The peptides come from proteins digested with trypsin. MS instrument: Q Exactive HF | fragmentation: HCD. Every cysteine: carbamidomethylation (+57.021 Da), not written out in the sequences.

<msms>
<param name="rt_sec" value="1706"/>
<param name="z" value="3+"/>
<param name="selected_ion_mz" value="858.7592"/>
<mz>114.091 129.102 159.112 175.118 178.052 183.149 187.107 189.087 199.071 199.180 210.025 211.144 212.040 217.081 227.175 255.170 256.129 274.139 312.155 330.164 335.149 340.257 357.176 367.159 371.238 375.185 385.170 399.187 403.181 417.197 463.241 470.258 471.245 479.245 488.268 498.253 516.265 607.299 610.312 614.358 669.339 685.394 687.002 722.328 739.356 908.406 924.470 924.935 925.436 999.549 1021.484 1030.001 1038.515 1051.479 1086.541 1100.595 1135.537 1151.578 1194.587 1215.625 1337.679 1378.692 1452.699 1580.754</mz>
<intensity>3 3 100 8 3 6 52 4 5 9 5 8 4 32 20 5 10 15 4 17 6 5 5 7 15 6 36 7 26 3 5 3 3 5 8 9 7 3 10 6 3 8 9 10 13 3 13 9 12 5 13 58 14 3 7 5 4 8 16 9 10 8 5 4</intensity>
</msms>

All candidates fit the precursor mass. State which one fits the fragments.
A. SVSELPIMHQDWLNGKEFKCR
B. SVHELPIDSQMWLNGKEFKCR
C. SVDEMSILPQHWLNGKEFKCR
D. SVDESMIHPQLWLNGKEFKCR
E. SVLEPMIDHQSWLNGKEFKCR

A, i.e. SVSELPIMHQDWLNGKEFKCR. Totals of matched b and y ions: 19 for A, 12 for B, 12 for C, 12 for D and 12 for E.

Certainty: secure
Fragment annotation:
159.112  a2
175.118  y1
183.149  int LP-CO
187.107  b2
189.087  int SE-CO
199.071  int SE-H2O
211.144  int LP
217.081  int SE
256.129  b3-H2O
274.139  b3
312.155  int SEL-H2O
330.164  int SEL
335.149  y2
375.185  a4
385.170  b4-H2O
403.181  b4
463.241  y3
479.245  int PIMH
488.268  a5
498.253  b5-H2O
516.265  b5
607.299  int PIMHQ
610.312  y4
669.339  y10²⁺
722.328  y5-NH3
739.356  y5
924.470  y7
924.935  y14²⁺
925.436  y14²⁺+i
1021.484  y8-NH3
1030.001  y16²⁺
1038.515  y8
1086.541  y17²⁺
1194.587  y19²⁺
1337.679  y10
1452.699  y11
1580.754  y12
Apparently also in the isolation window: LLIYDTSNLASGVPVR (2+), giving b2 227.175, b3 340.257, y3 371.238, y6 614.358, y7 685.394, y10 999.549, y12 1215.625, y13 1378.692